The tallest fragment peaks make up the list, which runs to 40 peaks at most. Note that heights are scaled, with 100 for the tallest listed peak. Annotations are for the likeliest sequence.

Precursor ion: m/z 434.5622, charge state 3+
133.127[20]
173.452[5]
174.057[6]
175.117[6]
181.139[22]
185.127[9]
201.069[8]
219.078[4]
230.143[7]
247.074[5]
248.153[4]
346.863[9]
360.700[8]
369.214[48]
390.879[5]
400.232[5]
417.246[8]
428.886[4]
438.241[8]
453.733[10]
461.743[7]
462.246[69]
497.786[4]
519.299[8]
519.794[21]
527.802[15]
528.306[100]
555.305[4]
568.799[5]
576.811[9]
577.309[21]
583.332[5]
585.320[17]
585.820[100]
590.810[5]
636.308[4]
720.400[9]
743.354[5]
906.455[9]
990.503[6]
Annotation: y1 = 181.139, y3 = 438.241, y5^2 = 369.214, y7^2 = 462.246, y8^2 = 528.306, y9^2 = 585.820, b2 = 247.074, y4-NH3 = 583.332, y5-NH3 = 720.400, y5-NH3^2 = 360.700, y7-NH3 = 906.455, y7-NH3^2 = 453.733, y8-H2O^2 = 519.299, y8-NH3^2 = 519.794, y9-H2O^2 = 576.811, y9-NH3^2 = 577.309, a2 = 219.078, p-NH3^3 = 428.886, internal DK[Label:2H(4)] = 248.153
Proposed peptide: MDK[Label:2H(4)]GEHR[Label:13C(6)]QER[Label:13C(6)]
Match confidence: 99%
Other possibilities: none
Calculated monoisotopic mass: 1300.6647 Da; Matched intensity: 74%; Bonds covered: 6 of 9; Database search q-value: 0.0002; From protein: RNA-binding protein EWS (EWSR1, Q01844); Precursor neutral mass: 1300.665 Da; Order not shown by the fragments: G4-E5, H6-R7, Q8-E9

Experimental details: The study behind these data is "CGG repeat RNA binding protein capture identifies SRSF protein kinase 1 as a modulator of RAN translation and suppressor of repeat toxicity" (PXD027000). Organism(s): Homo sapiens. Sample details: strain: HEK293T; material: cells; extract: FLAG pull-down of PP7-tagged RNA. Proteolysis: trypsin. Which instrument and fragmentation? Orbitrap Fusion and HCD.